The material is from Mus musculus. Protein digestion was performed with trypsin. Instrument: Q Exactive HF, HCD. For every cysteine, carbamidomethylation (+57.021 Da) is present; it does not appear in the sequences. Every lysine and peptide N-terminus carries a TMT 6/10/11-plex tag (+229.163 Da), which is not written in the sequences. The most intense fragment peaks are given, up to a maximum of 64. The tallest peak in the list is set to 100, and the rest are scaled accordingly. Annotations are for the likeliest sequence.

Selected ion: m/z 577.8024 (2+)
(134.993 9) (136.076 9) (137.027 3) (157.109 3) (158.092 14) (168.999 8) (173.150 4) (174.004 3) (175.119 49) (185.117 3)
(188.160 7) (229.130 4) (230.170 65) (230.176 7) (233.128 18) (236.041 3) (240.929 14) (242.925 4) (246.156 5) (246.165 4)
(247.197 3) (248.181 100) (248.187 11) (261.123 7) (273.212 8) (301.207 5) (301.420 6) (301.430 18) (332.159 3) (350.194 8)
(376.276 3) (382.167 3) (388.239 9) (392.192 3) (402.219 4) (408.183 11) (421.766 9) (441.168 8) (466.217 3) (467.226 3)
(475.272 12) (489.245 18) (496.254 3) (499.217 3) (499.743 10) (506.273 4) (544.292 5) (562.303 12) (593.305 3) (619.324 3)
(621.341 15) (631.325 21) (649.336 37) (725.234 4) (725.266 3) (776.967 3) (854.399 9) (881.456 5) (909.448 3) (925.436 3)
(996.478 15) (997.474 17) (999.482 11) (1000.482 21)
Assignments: immonium Y (136.076), y1-H2O (157.109), y1-NH3 (158.092), y1 (175.119), y2-NH3 (229.130), cleaved tag (230.170), y2 (246.156), a1 (273.212), b1 (301.207), y6-NH3++ (332.159), b2 (388.239), y3-NH3 (392.192), b3 (475.272), y4-NH3 (489.245), y4 (506.273), b4-H2O (544.292), b4 (562.303), y5 (593.305), a5 (621.341), b5-H2O (631.325), b5 (649.336), y8 (854.399), a7 (881.456), b7 (909.448)
Putative peptide: ASSSSPYAR
Match confidence: very strong, 99%
Also possible: none close
Precursor error: -2.4 ppm
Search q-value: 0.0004
From protein: Voltage-dependent calcium channel gamma-4 subunit (Cacng4, Q9JJV4)
Position in protein: 224-232
Stretches of unproven order: P6-Y7